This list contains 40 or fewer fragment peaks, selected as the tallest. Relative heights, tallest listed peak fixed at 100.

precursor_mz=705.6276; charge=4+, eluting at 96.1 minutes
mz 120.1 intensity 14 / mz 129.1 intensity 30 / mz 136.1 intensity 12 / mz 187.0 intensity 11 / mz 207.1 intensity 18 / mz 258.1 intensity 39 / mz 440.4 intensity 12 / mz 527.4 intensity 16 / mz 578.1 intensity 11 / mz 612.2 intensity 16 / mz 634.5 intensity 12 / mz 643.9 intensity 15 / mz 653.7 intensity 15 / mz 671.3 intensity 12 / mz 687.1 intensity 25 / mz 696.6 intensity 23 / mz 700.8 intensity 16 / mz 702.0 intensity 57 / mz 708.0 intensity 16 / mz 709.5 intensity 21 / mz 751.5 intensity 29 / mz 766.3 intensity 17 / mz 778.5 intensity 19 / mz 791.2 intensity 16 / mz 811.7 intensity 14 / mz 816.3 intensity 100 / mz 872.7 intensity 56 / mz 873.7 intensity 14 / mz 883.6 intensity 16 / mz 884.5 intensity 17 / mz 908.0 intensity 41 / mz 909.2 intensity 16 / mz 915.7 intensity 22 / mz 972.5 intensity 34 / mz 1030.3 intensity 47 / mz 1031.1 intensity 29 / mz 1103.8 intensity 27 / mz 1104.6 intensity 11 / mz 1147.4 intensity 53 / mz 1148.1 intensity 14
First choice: AGELGVSFDEAIESFLEEKRPGIVVK (confidence 0.99)
PTMs: none
Theoretical neutral mass: 2818.4753 Da
Mass error: +2.1 ppm
Explained intensity: 58%
Bond coverage: 13 of 25
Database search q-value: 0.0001
Order not shown by the fragments: A1-G2, L4-V6, E13-S14, E17-R20, P21-K26
Identified fragments:
mz 120.1 intensity 14 ann immonium F / mz 129.1 intensity 30 ann b2 / mz 136.1 intensity 12 ann none / mz 187.0 intensity 11 ann none / mz 207.1 intensity 18 ann none / mz 258.1 intensity 39 ann b3 / mz 440.4 intensity 12 ann none / mz 527.4 intensity 16 ann b6 / mz 578.1 intensity 11 ann y10 2+ / mz 612.2 intensity 16 ann y6 / mz 634.5 intensity 12 ann y11 2+ / mz 643.9 intensity 15 ann none / mz 653.7 intensity 15 ann none / mz 671.3 intensity 12 ann none / mz 687.1 intensity 25 ann y18 3+ / mz 696.6 intensity 23 ann none / mz 700.8 intensity 16 ann none / mz 702.0 intensity 57 ann none / mz 708.0 intensity 16 ann y12 2+ / mz 709.5 intensity 21 ann none / mz 751.5 intensity 29 ann y13 2+ or y7-NH3 / mz 766.3 intensity 17 ann none / mz 778.5 intensity 19 ann none / mz 791.2 intensity 16 ann none / mz 811.7 intensity 14 ann none / mz 816.3 intensity 100 ann y14 2+ / mz 872.7 intensity 56 ann y15 2+ / mz 873.7 intensity 14 ann none / mz 883.6 intensity 16 ann none / mz 884.5 intensity 17 ann none / mz 908.0 intensity 41 ann y16 2+ / mz 909.2 intensity 16 ann none / mz 915.7 intensity 22 ann none / mz 972.5 intensity 34 ann y17 2+ / mz 1030.3 intensity 47 ann y18 2+ / mz 1031.1 intensity 29 ann none / mz 1103.8 intensity 27 ann y19 2+ / mz 1104.6 intensity 11 ann none / mz 1147.4 intensity 53 ann y20 2+ / mz 1148.1 intensity 14 ann none

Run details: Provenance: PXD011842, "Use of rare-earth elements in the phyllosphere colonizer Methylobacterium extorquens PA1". Sample organism: Methylorubrum extorquens PA1. The sample was digested using trypsin. Measured on Orbitrap Fusion (HCD). The fragment scans are low resolution (about ±0.5 m/z).